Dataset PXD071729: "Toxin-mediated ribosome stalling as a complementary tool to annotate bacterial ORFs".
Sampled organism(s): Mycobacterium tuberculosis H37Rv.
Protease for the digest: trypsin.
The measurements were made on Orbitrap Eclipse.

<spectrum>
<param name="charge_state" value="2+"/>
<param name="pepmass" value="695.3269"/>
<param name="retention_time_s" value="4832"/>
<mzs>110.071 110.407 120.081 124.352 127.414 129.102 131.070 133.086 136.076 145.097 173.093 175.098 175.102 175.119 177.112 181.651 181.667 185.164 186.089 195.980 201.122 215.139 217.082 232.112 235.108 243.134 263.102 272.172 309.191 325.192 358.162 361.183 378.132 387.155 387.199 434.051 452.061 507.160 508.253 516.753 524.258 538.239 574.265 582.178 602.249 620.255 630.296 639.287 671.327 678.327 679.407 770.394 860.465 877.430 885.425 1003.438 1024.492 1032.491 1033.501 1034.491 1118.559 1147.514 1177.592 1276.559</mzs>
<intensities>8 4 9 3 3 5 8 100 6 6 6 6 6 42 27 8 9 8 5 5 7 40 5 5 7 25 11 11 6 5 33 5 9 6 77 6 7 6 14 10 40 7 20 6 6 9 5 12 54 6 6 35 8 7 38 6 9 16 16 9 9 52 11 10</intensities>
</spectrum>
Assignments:
110.071,imm(H)
120.081,imm(F)
175.119,y1
215.139,a2
235.108,int DF-CO
243.134,b2
263.102,int DF
358.162,b3
378.132,int DFD
387.199,y3
516.753,y8++
524.258,y4
574.265,y9++
602.249,b5-H2O
620.255,b5
671.327,y5
770.394,y6
885.425,y7
1032.491,y8
1033.501,y8 iso1
1147.514,y9
1276.559,y10
Proposed sequence: LEDFDVFHPDR (prob. 99%)
Modifications: none | Error: +2.3 ppm | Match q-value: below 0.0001 | Species: Mycobacterium tuberculosis | Observed mass: 1388.639 Da | Residues whose order the peaks leave open: P9-D10